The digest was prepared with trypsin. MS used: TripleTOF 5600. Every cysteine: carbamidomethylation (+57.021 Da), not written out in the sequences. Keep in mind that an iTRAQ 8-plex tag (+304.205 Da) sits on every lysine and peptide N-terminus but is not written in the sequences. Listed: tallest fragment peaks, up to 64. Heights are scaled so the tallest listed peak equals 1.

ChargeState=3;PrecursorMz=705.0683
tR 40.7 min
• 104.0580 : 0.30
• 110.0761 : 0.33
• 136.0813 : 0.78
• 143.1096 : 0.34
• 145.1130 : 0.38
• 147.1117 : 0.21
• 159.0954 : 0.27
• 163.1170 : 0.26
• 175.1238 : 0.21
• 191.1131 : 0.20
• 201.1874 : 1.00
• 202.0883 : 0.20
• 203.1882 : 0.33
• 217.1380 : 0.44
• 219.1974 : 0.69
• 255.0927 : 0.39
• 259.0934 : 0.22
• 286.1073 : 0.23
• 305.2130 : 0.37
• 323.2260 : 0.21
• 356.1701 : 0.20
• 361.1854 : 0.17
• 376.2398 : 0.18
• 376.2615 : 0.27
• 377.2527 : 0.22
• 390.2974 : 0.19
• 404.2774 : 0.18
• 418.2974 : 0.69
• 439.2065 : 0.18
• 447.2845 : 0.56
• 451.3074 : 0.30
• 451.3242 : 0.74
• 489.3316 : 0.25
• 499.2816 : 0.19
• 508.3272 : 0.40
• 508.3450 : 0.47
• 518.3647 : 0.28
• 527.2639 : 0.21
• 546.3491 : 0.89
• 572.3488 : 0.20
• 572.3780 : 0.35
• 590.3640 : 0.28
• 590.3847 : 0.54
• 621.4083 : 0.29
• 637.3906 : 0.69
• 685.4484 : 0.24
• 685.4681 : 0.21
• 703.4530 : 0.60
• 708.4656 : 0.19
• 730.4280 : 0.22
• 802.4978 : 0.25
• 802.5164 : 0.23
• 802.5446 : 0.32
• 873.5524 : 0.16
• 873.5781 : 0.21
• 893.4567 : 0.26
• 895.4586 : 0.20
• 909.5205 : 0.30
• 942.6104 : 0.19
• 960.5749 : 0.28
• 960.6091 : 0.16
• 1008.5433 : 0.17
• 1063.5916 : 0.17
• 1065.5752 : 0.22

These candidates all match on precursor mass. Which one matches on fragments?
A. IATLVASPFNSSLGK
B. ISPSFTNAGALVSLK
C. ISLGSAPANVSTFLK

Candidate A.

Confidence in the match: high
Interpreted peaks: 305.2130 = tag ion, 390.2974 = a1, 418.2974 = b1, 451.3242 = y1, 489.3316 = b2, 508.3450 = y2, 572.3780 = b3-H2O, 590.3847 = b3, 685.4484 = b4-H2O, 703.4530 = b4, 708.4656 = y4, 802.5446 = b5, 873.5781 = b6, 909.5205 = y6, 942.6104 = b7-H2O, 960.6091 = b7